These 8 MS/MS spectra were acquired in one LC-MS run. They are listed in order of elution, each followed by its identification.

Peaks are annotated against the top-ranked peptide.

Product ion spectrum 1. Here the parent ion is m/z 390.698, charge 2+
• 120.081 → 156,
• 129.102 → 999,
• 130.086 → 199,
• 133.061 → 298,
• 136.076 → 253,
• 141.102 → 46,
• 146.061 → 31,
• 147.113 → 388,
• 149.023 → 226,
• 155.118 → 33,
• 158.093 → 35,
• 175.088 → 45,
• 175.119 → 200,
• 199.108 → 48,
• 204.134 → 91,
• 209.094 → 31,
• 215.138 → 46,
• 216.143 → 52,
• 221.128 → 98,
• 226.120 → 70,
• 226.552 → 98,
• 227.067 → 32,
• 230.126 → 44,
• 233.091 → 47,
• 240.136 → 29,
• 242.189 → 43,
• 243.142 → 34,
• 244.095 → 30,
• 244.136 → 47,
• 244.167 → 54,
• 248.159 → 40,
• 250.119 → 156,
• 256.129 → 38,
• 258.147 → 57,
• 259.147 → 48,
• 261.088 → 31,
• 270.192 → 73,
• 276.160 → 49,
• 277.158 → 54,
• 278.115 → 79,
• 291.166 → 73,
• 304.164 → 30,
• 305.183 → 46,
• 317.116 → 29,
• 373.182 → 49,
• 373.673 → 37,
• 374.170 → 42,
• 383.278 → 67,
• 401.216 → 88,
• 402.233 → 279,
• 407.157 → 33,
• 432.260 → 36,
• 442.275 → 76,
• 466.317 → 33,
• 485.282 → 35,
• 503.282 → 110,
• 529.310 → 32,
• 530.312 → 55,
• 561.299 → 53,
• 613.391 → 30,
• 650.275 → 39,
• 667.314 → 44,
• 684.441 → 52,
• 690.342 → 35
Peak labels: 147.113 is y(1), 248.159 is y(2), 305.183 is y(3), 402.233 is y(4), 503.282 is y(5), 278.115 is b(2), 129.102 is y(1)-H2O, 130.086 is y(1)-NH3, 243.142 is y(5)-H2O++, 261.088 is b(2)-NH3, 250.119 is a(2), 256.129 is internal-TPG, 136.076 is immonium Y
First choice: NYTPGTK
Estimated probability: 0.98
Share of listed intensity explained: 46% | Bonds covered: 5 of 6 | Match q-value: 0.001 | Taxon: Fervidobacterium pennivorans | Measured neutral mass: 779.381 Da

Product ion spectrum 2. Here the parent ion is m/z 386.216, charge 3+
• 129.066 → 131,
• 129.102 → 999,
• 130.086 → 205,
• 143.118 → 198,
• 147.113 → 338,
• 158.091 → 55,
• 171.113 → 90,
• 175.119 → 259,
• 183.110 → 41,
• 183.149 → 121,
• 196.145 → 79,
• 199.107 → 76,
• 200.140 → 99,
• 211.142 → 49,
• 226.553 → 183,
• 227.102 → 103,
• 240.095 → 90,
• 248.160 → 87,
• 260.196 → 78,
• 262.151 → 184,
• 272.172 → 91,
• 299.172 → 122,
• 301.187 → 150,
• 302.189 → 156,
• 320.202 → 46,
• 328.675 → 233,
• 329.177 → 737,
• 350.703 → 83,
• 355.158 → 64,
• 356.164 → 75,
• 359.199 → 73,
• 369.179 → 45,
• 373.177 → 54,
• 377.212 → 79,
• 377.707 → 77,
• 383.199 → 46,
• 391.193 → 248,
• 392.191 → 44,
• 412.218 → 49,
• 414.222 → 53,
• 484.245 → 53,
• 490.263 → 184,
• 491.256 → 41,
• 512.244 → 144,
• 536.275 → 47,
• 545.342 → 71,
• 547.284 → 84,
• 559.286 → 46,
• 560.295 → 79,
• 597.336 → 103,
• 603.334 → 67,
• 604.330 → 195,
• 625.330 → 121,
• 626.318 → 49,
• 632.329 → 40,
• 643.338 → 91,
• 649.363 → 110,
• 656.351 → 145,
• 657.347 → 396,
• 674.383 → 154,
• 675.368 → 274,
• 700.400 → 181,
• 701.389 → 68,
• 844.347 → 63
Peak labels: 175.119 is y(1), 262.151 is y(2), 391.193 is y(3), 490.263 is y(4), 700.400 is y(6), 350.703 is y(6)++, 158.091 is y(1)-NH3, 240.095 is b(2)-H2O, 649.363 is b(6)-H2O
First choice: EQAKPLVESR
Estimated probability: 0.99
Share of listed intensity explained: 16% | Bonds covered: 5 of 9 | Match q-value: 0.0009 | Taxon: Fervidobacterium pennivorans | Measured neutral mass: 1155.626 Da

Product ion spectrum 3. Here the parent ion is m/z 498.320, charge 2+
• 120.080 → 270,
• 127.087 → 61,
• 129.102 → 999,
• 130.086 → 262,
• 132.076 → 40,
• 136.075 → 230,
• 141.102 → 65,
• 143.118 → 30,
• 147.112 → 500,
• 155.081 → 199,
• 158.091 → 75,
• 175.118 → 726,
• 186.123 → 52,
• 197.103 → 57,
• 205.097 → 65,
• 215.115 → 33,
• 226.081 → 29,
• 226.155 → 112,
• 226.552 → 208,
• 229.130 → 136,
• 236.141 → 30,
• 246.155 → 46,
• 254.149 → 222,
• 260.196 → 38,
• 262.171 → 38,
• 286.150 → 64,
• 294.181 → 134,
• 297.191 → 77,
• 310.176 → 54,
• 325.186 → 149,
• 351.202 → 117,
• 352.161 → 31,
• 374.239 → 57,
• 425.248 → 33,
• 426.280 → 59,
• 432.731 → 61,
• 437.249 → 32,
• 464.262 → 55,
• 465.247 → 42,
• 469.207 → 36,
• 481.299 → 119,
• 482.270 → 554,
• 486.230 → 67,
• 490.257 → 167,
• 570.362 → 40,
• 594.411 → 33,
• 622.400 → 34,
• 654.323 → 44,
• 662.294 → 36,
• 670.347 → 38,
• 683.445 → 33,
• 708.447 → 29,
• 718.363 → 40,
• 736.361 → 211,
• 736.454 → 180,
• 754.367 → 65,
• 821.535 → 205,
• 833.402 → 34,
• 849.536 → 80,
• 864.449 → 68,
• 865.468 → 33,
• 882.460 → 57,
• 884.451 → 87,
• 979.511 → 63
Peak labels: 147.112 is y(1), 260.196 is y(2), 374.239 is y(4), 570.362 is y(6), 683.445 is y(7), 426.280 is b(4), 262.171 is b(5)++, 622.400 is b(6), 736.454 is b(8), 849.536 is b(9), 129.102 is y(1)-H2O, 130.086 is y(1)-NH3, 197.103 is b(2)-NH3, 594.411 is a(6), 708.447 is a(8), 821.535 is a(9)
First choice: GRVLPVGGIK
Estimated probability: 0.99
Share of listed intensity explained: 34% | Bonds covered: 6 of 9 | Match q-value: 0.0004 | Taxon: Fervidobacterium pennivorans | Measured neutral mass: 994.625 Da

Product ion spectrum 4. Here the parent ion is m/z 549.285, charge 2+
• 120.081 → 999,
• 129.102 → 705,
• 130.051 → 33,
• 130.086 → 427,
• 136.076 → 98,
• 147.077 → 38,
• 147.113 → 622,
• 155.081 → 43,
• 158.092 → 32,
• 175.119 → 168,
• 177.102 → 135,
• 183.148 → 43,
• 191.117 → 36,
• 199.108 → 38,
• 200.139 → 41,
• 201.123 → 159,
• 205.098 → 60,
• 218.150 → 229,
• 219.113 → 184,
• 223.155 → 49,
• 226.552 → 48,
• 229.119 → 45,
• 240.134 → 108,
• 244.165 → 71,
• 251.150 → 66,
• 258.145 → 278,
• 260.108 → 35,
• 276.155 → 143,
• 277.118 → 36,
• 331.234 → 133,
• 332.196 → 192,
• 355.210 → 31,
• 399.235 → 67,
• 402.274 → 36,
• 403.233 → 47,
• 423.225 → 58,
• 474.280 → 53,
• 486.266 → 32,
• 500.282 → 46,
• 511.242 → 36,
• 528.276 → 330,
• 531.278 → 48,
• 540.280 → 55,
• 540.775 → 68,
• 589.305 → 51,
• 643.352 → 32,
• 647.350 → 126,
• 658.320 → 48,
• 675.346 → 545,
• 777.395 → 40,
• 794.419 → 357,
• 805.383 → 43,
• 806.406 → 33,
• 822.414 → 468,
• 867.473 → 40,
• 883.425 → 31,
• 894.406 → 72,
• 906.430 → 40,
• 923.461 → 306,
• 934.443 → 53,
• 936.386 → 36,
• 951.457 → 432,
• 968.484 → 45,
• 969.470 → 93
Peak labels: 147.113 is y(1), 276.155 is y(2), 423.225 is y(3), 399.235 is b(3), 528.276 is b(4), 675.346 is b(5), 822.414 is b(6), 951.457 is b(7), 129.102 is y(1)-H2O, 130.086 is y(1)-NH3, 258.145 is y(2)-H2O, 658.320 is b(5)-NH3, 805.383 is b(6)-NH3, 500.282 is a(4), 647.350 is a(5), 794.419 is a(6), 923.461 is a(7), 540.280 is prec-H2O++, 540.775 is prec-NH3++, 277.118 is internal-EF, 120.081 is immonium F
First choice: RIEEFFEK
Estimated probability: 0.99
Share of listed intensity explained: 68% | Bonds covered: 5 of 7 | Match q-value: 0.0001 | Taxon: Fervidobacterium pennivorans | Measured neutral mass: 1096.555 Da

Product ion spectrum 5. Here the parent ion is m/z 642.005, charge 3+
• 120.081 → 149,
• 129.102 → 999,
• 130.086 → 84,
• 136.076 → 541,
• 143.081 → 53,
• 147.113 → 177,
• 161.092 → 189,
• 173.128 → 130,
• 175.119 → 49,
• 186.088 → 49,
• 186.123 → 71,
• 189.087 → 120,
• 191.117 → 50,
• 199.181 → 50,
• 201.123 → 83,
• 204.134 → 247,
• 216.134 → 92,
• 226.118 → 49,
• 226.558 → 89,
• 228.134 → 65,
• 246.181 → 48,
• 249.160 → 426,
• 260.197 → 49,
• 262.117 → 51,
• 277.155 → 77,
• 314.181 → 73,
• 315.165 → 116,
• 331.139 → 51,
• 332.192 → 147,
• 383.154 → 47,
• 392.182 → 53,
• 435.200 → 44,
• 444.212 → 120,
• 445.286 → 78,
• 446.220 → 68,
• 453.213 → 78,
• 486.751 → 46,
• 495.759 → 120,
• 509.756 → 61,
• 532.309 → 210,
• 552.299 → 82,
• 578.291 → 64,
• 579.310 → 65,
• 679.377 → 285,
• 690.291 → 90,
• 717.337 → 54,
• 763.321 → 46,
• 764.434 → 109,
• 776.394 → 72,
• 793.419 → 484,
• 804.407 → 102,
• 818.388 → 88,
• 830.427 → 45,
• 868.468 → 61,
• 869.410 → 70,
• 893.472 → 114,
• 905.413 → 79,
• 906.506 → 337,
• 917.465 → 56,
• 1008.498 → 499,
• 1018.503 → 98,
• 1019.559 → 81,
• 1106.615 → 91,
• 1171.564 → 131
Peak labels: 147.113 is y(1), 204.134 is y(2), 332.192 is y(3), 532.309 is y(5), 679.377 is y(6), 793.419 is y(7), 906.506 is y(8), 1106.615 is y(10), 804.407 is y(14)++, 868.468 is y(15)++, 579.310 is y(15)+++, 189.087 is b(2), 446.220 is b(4), 690.291 is b(6), 818.388 is b(7), 905.413 is b(8), 453.213 is b(8)++, 1018.503 is b(9), 509.756 is b(9)++, 129.102 is y(1)-H2O, 130.086 is y(1)-NH3, 186.123 is y(2)-H2O, 314.181 is y(3)-H2O, 315.165 is y(3)-NH3, 776.394 is y(7)-NH3, 444.212 is b(8)-H2O++, 161.092 is a(2), 173.128 is internal-SI-CO, 186.088 is internal-QG, 201.123 is internal-SI, 216.134 is internal-SK, 228.134 is internal-IN, 262.117 is internal-NF, 120.081 is immonium F
First choice: TSKEEDKSIINFSLQGK
Estimated probability: 0.99
Share of listed intensity explained: 62% | Bonds covered: 13 of 16 | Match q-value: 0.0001 | Taxon: Fervidobacterium pennivorans | Measured neutral mass: 1922.993 Da
Probably mixed in: LYDEYQQVVK, 2+, precursor 642.83. Ions: 246.181 is y(2), 277.155 is b(2), 392.182 is b(3), 764.434 is y(6), 893.472 is y(7), 1008.498 is y(8), 1171.564 is y(9)

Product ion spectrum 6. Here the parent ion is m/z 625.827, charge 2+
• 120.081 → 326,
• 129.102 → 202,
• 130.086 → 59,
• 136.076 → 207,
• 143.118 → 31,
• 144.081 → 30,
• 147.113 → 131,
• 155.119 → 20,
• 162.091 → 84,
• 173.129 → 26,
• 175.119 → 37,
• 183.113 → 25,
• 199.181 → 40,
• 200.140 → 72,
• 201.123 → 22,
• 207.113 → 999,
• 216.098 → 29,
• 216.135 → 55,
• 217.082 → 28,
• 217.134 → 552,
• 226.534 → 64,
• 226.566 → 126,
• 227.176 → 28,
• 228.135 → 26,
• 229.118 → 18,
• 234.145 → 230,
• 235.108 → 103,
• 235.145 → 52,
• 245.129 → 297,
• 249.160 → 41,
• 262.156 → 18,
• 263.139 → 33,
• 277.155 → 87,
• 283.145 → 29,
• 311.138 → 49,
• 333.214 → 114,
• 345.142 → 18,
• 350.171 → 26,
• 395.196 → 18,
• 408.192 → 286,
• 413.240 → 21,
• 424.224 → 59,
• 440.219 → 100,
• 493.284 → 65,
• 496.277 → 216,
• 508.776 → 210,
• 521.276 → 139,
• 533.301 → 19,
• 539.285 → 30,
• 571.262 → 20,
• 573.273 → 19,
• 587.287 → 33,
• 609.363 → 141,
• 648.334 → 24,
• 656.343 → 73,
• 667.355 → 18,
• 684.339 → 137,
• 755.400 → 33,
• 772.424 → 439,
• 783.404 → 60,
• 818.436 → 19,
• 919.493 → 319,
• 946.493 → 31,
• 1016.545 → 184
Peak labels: 147.113 is y(1), 234.145 is y(2), 333.214 is y(3), 496.277 is y(4), 609.363 is y(5), 772.424 is y(6), 919.493 is y(7), 1016.545 is y(8), 508.776 is y(8)++, 235.108 is b(2), 129.102 is y(1)-H2O, 130.086 is y(1)-NH3, 216.135 is y(2)-H2O, 755.400 is y(6)-NH3, 207.113 is a(2), 217.134 is internal-FP-CO, 235.145 is internal-YV-CO, 245.129 is internal-FP, 249.160 is internal-YI-CO, 263.139 is internal-YV, 277.155 is internal-YI, 283.145 is internal-FY-CO, 311.138 is internal-FY, 350.171 is internal-YVS, 408.192 is internal-PFY, 424.224 is internal-FYI, 440.219 is internal-YIY, 521.276 is internal-PFYI, 539.285 is internal-YIYV, 587.287 is internal-FYIY, 684.339 is internal-PFYIY, 783.404 is internal-PFYIYV, 120.081 is immonium F, 136.076 is immonium Y
First choice: SFPFYIYVSK
Estimated probability: 0.99
Share of listed intensity explained: 85% | Bonds covered: 8 of 9 | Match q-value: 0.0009 | Taxon: Fervidobacterium pennivorans | Measured neutral mass: 1249.639 Da

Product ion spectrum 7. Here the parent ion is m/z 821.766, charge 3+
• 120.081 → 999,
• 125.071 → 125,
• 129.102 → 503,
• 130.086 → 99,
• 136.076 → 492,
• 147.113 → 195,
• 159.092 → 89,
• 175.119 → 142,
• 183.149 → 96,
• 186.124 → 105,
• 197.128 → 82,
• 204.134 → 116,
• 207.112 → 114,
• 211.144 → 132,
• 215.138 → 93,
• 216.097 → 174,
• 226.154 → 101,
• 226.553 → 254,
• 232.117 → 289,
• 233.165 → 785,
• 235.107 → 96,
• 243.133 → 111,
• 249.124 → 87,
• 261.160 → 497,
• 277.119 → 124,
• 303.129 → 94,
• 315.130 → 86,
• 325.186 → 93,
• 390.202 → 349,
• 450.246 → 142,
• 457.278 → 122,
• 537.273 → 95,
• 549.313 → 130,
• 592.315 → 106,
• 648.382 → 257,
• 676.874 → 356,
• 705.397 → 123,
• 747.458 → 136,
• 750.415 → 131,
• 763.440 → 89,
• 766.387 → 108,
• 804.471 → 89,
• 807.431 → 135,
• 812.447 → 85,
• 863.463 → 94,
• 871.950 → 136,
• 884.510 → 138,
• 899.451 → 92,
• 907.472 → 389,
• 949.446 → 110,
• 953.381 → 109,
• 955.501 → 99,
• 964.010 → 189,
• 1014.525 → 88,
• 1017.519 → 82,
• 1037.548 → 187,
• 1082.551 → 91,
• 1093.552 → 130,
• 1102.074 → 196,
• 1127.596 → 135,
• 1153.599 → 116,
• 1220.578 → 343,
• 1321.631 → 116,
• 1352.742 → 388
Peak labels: 175.119 is y(1), 450.246 is y(4), 549.313 is y(5), 648.382 is y(6), 747.458 is y(7), 884.510 is y(8), 1127.596 is y(10), 1352.742 is y(12), 676.874 is y(12)++, 750.415 is y(13)++, 807.431 is y(14)++, 871.950 is y(15)++, 907.472 is y(16)++, 964.010 is y(17)++, 1037.548 is y(18)++, 1102.074 is y(19)++, 261.160 is b(2), 390.202 is b(3), 537.273 is b(4), 955.501 is y(17)-NH3++, 899.451 is b(15)-H2O++, 233.165 is a(2), 215.138 is internal-LE-CO, 226.154 is internal-PK, 243.133 is internal-LE, 249.124 is internal-EF-CO, 277.119 is internal-EF, 315.130 is internal-AEN, 120.081 is immonium F
First choice: FLEFLAENFPKNEHVVVAFGR
Estimated probability: 0.99
Share of listed intensity explained: 57% | Bonds covered: 15 of 20 | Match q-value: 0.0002 | Taxon: Fervidobacterium pennivorans | Measured neutral mass: 2462.276 Da

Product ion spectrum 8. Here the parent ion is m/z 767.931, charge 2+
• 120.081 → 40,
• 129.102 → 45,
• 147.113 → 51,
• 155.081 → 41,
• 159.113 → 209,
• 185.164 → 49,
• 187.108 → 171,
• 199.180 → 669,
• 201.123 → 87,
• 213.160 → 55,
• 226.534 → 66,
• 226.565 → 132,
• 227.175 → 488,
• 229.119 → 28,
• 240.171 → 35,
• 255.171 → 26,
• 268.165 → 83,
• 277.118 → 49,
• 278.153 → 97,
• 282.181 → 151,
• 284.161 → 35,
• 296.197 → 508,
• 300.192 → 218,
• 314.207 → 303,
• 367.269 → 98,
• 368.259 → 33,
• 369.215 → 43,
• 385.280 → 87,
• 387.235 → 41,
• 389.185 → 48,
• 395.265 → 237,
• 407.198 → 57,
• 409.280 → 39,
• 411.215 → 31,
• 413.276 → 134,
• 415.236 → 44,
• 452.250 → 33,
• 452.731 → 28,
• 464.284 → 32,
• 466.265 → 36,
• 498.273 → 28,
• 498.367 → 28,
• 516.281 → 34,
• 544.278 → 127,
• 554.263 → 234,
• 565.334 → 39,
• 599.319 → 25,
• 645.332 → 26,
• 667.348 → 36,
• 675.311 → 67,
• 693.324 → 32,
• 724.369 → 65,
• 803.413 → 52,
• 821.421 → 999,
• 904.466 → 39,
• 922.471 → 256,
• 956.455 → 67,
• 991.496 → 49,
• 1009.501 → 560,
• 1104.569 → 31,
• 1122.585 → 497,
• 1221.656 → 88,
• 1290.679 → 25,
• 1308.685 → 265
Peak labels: 147.113 is y(1), 278.153 is y(2), 407.198 is y(3), 554.263 is y(4), 667.348 is y(5), 724.369 is y(6), 821.421 is y(7), 411.215 is y(7)++, 922.471 is y(8), 1009.501 is y(9), 1122.585 is y(10), 1221.656 is y(11), 1308.685 is y(12), 227.175 is b(2), 314.207 is b(3), 413.276 is b(4), 129.102 is y(1)-H2O, 389.185 is y(3)-H2O, 803.413 is y(7)-H2O, 904.466 is y(8)-H2O, 452.731 is y(8)-H2O++, 991.496 is y(9)-H2O, 1104.569 is y(10)-H2O, 1290.679 is y(12)-H2O, 296.197 is b(3)-H2O, 395.265 is b(4)-H2O, 199.180 is a(2), 385.280 is a(4), 155.081 is internal-PG, 159.113 is internal-SV-CO, 185.164 is internal-VL-CO, 187.108 is internal-SV, 201.123 is internal-LS, 213.160 is internal-VL, 268.165 is internal-PGI, 277.118 is internal-FE, 282.181 is internal-LSV-H2O, 300.192 is internal-LSV, 369.215 is internal-TPGI, 415.236 is internal-PGIF, 544.278 is internal-PGIFE, 120.081 is immonium F
First choice: LLSVLSTPGIFEMK
Estimated probability: 0.99
Share of listed intensity explained: 88% | Bonds covered: 12 of 13 | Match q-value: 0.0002 | Taxon: Fervidobacterium pennivorans | Measured neutral mass: 1533.847 Da

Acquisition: The sample is from Fervidobacterium pennivorans DSM 9078. The peptides come from proteins digested with trypsin. The measurements were made on Orbitrap Exploris 480.